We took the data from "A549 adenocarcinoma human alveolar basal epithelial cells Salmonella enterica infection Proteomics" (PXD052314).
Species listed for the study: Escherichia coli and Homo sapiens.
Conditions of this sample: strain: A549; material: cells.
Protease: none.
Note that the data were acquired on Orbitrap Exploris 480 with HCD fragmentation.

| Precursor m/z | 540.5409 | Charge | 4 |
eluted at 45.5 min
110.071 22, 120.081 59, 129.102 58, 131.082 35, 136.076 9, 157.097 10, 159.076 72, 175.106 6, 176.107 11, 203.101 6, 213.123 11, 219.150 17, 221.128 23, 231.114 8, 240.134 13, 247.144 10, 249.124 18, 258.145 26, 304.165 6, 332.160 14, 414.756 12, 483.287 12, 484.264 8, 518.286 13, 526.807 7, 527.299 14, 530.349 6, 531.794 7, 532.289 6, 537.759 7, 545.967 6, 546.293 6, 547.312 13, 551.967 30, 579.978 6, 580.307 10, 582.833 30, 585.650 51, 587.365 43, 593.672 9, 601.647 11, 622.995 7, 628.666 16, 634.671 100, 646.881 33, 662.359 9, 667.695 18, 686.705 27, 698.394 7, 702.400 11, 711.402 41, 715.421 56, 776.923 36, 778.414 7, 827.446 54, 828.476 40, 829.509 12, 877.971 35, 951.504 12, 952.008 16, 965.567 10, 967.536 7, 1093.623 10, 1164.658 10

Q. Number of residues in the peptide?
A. 21 amino acid residues.

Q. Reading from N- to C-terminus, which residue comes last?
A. Valine (V)

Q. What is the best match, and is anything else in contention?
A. TGVFTTMEKAGAHLQGGAKRV
Estimated confidence: secure, 99%

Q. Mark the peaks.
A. 634.671 is y18³⁺, 159.076 is b2, 120.081 is immonium F, 129.102 is internal-GV-CO, 715.421 is y7, 827.446 is y16²⁺, 585.650 is y17³⁺, 587.365 is y6, 711.402 is y14²⁺, 776.923 is y15²⁺, 877.971 is y17²⁺, 131.082 is a2, 646.881 is y13²⁺, 582.833 is y12²⁺, 551.967 is y16³⁺, 686.705 is y20³⁺, 258.145 is b3, 221.128 is internal-FT-CO, 110.071 is immonium H, 249.124 is internal-FT, 667.695 is y19³⁺, 219.150 is internal-VF-CO, 952.008 is y18²⁺ M+1, 547.312 is y11²⁺, 240.134 is b3-H2O, 518.286 is y15³⁺, 483.287 is y9²⁺, 414.756 is y8²⁺, 951.504 is y18²⁺, 702.400 is y14-H2O²⁺, 1093.623 is y11, 157.097 is internal-GV, 247.144 is internal-VF, 1164.658 is y12, 965.567 is y9, 231.114 is internal-FT-H2O, 698.394 is y7-NH3, 203.101 is internal-TT, 304.165 is internal-GVF

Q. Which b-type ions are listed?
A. b2 and b3.

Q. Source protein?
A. Glyceraldehyde-3-phosphate dehydrogenase (GAPDH, P04406, Homo sapiens), residues 99 to 119.

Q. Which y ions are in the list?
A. y6, y7, y8, y9, y11, y12, y13, y14, y15, y16, y17, y18, y19 and y20.